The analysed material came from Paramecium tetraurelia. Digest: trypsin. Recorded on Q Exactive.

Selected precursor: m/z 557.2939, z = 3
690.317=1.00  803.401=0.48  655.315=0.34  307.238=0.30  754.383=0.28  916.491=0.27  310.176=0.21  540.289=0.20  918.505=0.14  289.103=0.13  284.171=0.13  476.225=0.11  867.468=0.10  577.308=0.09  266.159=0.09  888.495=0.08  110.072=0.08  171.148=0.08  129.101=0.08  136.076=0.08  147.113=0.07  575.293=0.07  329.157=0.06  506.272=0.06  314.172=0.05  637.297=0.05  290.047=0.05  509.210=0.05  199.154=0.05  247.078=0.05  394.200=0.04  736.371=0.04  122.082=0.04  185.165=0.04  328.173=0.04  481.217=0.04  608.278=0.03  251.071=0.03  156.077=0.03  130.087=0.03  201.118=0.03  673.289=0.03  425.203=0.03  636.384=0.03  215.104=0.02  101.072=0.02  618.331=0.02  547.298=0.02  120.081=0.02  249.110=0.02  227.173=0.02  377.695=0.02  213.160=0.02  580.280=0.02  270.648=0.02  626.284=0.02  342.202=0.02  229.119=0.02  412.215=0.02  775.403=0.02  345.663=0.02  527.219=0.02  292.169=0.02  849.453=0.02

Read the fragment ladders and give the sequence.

From precursor m/z 557.2939 and charge 3+, the neutral mass comes to 1668.860 Da.

y-ion series, C-terminus onward, starting at 19.018 (water plus a proton):
y1 147.113: +128.095 = K
y2 284.171: +137.058 = H
y(n) 540.289: +256.118 = a gap consistent with Q + Q
y(n) 655.315: +115.026 = D
y(n) 754.383: +99.068 = V
y(n) 867.468: +113.085 = L/I
The last y ion falls 802.40 short of MH+, which corresponds to a gap, left open

b series, N-terminal residue first, counted from a proton (1.007):
b(n) 329.157: +328.150 = a gap, left open
b(n) 476.225: +147.068 = F
b(n) 575.293: +99.068 = V
b(n) 690.317: +115.024 = D
b(n) 803.401: +113.084 = L/I
b(n) 916.491: +113.090 = L/I

Result: <gap 328.150>FVDLLVD<gap 256.118>HK, incomplete where a mass is shown. Any L could be I.

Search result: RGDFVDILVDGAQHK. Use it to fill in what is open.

RGD weighs 328.150, for the gap of 328.150.
GAQ weighs 256.117, for the gap of 256.118.
Peptide mass: 1668.858 Da (calculated).

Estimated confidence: 99%
Interpreted peaks: y1 = 147.11, y2 = 284.17, y5 = 540.29, y5 2+ = 270.65, y6 = 655.32, y7 = 754.38, y7 2+ = 377.70, y8 = 867.47, b3 = 329.16, b4 = 476.23, b5 = 575.29, b6 = 690.32, b6 2+ = 345.66, b7 = 803.40, b8 = 916.49, y1-H2O = 129.10, y1-NH3 = 130.09, y2-H2O = 266.16, y7-H2O = 736.37, y8-H2O = 849.45, b3-H2O 2+ = 156.08, b6-NH3 = 673.29, a5 = 547.30, a7 = 775.40, a8 = 888.50, internal LV-CO = 185.17, internal LV = 213.16, internal VD = 215.10, internal IL = 227.17, internal DI = 229.12, internal DIL = 342.20, imm. Q = 101.07, imm. H = 110.07, imm. F = 120.08